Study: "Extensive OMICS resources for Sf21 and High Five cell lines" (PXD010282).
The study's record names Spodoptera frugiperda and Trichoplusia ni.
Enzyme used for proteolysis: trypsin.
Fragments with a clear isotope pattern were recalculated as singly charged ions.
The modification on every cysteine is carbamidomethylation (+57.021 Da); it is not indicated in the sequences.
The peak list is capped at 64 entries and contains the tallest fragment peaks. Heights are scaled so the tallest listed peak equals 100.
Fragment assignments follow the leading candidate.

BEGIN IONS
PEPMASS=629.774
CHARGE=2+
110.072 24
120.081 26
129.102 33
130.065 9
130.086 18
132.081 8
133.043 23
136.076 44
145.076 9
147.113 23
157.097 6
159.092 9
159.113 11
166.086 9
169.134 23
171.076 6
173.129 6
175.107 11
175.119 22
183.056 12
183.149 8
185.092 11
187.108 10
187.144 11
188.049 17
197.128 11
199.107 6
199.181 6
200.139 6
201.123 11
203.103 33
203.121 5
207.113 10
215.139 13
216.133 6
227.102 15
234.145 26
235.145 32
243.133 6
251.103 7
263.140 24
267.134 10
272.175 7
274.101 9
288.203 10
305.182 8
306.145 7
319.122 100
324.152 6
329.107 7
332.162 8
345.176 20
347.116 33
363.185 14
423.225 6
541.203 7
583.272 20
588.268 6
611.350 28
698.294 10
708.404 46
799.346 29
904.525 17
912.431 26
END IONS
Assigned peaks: y1 +K at 147.113 | y2 +S at 234.145 | y3 +E at 363.185 | y5 +GY at 583.272 | y6 +N[Deamidated] at 698.294 | y7 +T at 799.346 | y8 +I at 912.431 | b2 +CW at 347.116 | y1-H2O at 129.102 | y1-NH3 at 130.086 | y2-H2O at 216.133 | y3-H2O at 345.176 | b2-H2O at 329.107 | a1 at 133.043 | a2 at 319.122 | int. TN[Deamidated]G at 274.101 | Y immonium at 136.076 | W immonium at 159.092
Proposed sequence: CWITN[Deamidated]GYESK, almost certain
Modifications: deamidation on N5
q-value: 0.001
Organism: Spodoptera frugiperda
Measured neutral mass: 1257.533 Da